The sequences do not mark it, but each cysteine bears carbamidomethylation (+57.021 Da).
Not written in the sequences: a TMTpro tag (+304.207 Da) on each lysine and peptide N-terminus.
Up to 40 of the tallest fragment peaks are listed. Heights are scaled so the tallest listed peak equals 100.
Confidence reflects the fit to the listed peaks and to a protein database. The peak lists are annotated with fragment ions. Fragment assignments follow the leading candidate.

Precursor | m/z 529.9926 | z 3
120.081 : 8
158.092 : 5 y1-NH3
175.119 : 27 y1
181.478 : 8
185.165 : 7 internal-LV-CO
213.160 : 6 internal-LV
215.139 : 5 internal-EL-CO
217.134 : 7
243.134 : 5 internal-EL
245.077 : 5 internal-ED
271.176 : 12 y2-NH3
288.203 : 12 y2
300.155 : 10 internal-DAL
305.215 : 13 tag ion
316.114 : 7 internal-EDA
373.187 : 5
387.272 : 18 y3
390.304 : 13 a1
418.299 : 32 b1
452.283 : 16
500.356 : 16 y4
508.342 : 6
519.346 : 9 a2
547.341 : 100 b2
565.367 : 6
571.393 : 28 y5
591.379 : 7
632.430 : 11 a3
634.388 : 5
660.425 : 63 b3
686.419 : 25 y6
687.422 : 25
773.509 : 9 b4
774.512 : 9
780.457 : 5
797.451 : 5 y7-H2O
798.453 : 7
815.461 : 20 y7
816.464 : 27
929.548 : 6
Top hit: IELLEDALVLR (confidence 99%)
PTMs: only the fixed ones
Theoretical neutral mass: 1586.9568 Da
Mass error: -0.5 ppm
Explained intensity: 76%
Species: Mus musculus
Neutral mass: 1586.956 Da
Order not shown by the fragments: none

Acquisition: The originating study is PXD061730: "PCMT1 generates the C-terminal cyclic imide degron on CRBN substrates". Organisms in this study: Homo sapiens and Mus musculus. Urea lysis, reduction and alkylation, methanol-chloroform precipitation, Lys-C/trypsin digestion, TMTpro 16-plex labelling, high-pH reverse-phase fractionation into 20 pooled fractions, LC-MS/MS on an Orbitrap Eclipse. Cleaved with trypsin. Measured on Orbitrap Eclipse (HCD).